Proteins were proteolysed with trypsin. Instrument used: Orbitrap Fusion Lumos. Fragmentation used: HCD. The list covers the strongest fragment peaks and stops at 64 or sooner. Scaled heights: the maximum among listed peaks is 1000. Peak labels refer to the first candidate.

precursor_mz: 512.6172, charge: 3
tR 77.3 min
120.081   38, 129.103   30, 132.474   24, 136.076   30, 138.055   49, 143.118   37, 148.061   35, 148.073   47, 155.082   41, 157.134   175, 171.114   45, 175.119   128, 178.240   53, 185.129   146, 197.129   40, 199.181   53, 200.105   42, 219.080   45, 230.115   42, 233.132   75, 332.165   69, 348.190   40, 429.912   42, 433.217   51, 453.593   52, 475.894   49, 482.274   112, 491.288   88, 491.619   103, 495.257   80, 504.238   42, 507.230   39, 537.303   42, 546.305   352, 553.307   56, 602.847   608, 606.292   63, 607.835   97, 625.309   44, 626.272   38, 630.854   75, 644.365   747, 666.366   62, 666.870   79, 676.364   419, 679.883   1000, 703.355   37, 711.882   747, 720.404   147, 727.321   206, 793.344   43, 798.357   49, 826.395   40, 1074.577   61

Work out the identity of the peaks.
y1 +R: 175.119
y6: 720.404
y8(2+) +SR: 482.274
y9(2+) +Q: 546.305
y10(2+) +I: 602.847
y11(2+) +M(ox): 676.364
y12(2+) +A: 711.882
b2 +IA: 185.129
b3 +M(ox): 332.165
y9-NH3: 1074.577
y9-H2O(2+): 537.303
y11-CH4SO(2+): 644.365
y12-CH4SO(2+): 679.883
a2: 157.134
precursor-CH4SO(3+): 491.288
int(PV): 197.129
int(AM(ox)): 219.080
imm F: 120.081
precursor-CH4SO(3+)+i: 491.619

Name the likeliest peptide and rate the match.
{"IAM(ox)IQSRPVTFTR": 0.99}

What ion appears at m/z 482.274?
The peak at m/z 482.274 comes from y8(2+), that is, the last 8 residues (SRPVTFTR), charge 2+.

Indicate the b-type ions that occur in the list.
b2 and b3.

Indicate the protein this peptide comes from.
Vitellogenin-6 (vit-6, P18948), residues 970 to 982.

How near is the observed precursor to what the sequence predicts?
The calculated m/z comes out at 512.6169, for an error of +0.5 ppm.